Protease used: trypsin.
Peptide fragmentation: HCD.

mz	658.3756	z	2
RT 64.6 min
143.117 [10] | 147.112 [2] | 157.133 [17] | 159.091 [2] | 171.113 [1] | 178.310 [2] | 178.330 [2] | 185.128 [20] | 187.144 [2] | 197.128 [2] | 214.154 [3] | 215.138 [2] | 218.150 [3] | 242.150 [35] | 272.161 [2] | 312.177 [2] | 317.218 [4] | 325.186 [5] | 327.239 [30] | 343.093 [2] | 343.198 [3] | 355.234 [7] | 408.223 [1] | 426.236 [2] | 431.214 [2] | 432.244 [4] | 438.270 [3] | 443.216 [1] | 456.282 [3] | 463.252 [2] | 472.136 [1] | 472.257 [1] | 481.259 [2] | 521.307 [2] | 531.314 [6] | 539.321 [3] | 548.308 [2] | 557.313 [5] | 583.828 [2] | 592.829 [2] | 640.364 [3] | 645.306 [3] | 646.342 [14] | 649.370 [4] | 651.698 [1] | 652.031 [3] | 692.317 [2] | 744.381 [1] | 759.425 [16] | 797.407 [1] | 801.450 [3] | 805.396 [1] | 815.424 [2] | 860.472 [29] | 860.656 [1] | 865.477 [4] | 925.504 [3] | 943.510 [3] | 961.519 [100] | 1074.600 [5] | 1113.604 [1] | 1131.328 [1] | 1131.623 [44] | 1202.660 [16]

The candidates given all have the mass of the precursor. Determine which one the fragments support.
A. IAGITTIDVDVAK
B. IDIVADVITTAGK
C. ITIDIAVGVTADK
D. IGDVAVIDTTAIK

A. Matching the b and y ions to the spectrum gives 17 for A, 2 for B, 3 for C and 3 for D.

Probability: 0.99
Peak labels: [(143.117, "int(GI-CO)"), (147.112, "y1"), (157.133, "a2"), (171.113, "int(GI)"), (185.128, "b2"), (187.144, "int(IT-CO)"), (197.128, "int(IT-H2O)"), (214.154, "a3"), (215.138, "int(IT)"), (218.150, "y2"), (242.150, "b3"), (272.161, "int(GIT)"), (317.218, "y3"), (327.239, "a4"), (343.198, "int(AGIT)"), (355.234, "b4"), (431.214, "int(TTID)"), (432.244, "y4"), (438.270, "b5-H2O"), (443.216, "int(IDVD)"), (456.282, "b5"), (472.257, "y9-H2O 2+"), (481.259, "y9 2+"), (531.314, "y5"), (539.321, "b6-H2O"), (557.313, "y11-H2O 2+"), (592.829, "y12-H2O 2+"), (646.342, "y6"), (649.370, "precursor-H2O 2+"), (759.425, "y7"), (860.472, "y8"), (943.510, "y9-H2O"), (961.519, "y9"), (1074.600, "y10"), (1113.604, "y11-H2O"), (1131.623, "y11"), (1202.660, "y12")]